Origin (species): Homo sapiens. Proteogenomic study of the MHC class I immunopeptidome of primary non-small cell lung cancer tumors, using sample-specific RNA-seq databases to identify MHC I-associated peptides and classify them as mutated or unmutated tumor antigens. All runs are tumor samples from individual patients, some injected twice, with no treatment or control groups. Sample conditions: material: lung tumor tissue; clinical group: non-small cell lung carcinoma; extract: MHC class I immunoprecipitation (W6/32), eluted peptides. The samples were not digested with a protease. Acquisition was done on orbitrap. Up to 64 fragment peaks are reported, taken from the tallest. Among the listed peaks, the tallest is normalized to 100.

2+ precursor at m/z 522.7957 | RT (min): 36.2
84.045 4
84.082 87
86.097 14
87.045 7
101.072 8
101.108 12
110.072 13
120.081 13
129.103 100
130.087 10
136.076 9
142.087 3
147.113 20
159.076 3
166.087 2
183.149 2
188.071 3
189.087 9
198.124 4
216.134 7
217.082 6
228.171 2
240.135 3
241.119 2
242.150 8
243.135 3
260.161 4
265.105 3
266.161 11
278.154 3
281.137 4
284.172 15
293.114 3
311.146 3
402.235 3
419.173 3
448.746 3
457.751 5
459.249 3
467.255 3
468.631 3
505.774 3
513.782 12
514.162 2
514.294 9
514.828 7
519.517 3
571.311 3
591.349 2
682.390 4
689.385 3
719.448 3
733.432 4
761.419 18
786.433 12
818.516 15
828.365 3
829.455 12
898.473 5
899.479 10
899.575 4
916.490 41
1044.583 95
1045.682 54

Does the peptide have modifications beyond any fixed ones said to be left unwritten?
None to report.

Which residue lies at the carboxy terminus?
Lysine (K)

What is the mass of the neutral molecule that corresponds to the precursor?
The neutral mass is 1043.577 Da, from (m/z − 1.00728) × 2.

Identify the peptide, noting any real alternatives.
{"KSFGELVHK": 0.99}

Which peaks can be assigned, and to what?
{"84.045": "imm(E-H2O)", "84.082": "imm(K-NH3)", "86.097": "imm(L/I)", "101.108": "a1", "110.072": "imm(H)", "120.081": "imm(F)", "129.103": "y1-H2O", "130.087": "y1-NH3", "147.113": "y1", "198.124": "b2-H2O", "216.134": "b2", "266.161": "y2-H2O", "284.172": "y2", "682.390": "y6", "761.419": "b7", "829.455": "y7", "898.473": "b8", "916.490": "y8", "1044.583": "precursor"}
Probably co-isolated: KVVKVTIMK [z=2] - b2 228.171, y2 278.154, y5 591.349, y6 719.448, y7 818.516, b8 899.575